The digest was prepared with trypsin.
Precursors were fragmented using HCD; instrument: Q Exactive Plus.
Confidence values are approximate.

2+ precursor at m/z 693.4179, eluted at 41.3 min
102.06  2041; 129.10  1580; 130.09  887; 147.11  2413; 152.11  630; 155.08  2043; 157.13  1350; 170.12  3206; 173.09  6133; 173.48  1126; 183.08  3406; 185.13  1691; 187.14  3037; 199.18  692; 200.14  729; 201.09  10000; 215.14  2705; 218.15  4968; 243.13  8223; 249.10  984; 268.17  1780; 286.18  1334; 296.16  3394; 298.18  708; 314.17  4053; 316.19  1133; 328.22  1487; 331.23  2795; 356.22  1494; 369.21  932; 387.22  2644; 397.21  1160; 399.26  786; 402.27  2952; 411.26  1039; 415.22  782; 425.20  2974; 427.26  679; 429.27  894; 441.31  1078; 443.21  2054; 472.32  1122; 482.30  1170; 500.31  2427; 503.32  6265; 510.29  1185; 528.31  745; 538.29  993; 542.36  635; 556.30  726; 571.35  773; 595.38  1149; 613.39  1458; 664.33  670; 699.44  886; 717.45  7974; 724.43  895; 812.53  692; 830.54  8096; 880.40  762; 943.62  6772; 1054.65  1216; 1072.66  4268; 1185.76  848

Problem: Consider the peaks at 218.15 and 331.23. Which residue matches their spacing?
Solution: Subtraction gives 113.08, which matches the residue mass of leucine or isoleucine (L/I) (113.08).

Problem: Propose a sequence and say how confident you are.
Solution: EALELLK[hydroxyisobutyryl]TAIAK (confidence 0.90)

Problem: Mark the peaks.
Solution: a1 = 102.06 | y1-H2O = 129.10 | y1-NH3 = 130.09 | y1 = 147.11 | int AL-CO = 157.13 | a2 = 173.09 | b2-H2O = 183.08 | int AL = 185.13 | y2-H2O = 200.14 | b2 = 201.09 | int LE-CO = 215.14 | y2 = 218.15 | int LE = 243.13 | a3 = 286.18 | b3-H2O = 296.16 | int K[hydroxyisobutyryl]T-H2O = 298.18 | b3 = 314.17 | int K[hydroxyisobutyryl]T = 316.19 | int LK[hydroxyisobutyryl] = 328.22 | y3 = 331.23 | int LEL = 356.22 | int K[hydroxyisobutyryl]TA-H2O = 369.21 | int K[hydroxyisobutyryl]TA = 387.22 | y4 = 402.27 | int LK[hydroxyisobutyryl]T-H2O = 411.26 | a4 = 415.22 | b4-H2O = 425.20 | int ALEL = 427.26 | int LK[hydroxyisobutyryl]T = 429.27 | int LLK[hydroxyisobutyryl] = 441.31 | b4 = 443.21 | y8++ = 472.32 | int LK[hydroxyisobutyryl]TA = 500.31 | y5 = 503.32 | b9++ = 528.31 | b5-H2O = 538.29 | int LLK[hydroxyisobutyryl]T = 542.36 | b5 = 556.30 | y6-H2O = 699.44 | y6 = 717.45 | y7-H2O = 812.53 | y7 = 830.54 | y8 = 943.62 | y9-H2O = 1054.65 | y9 = 1072.66

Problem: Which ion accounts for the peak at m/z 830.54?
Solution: The ion at m/z 830.54 is y7, corresponding to the last 7 residues (LKTAIAK), charge 1+.

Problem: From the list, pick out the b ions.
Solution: b2, b3, b4, b5 and b9.

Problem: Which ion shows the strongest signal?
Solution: The peak at m/z 201.09 is the ion b2, which here means the first 2 residues (EA), charge 1+.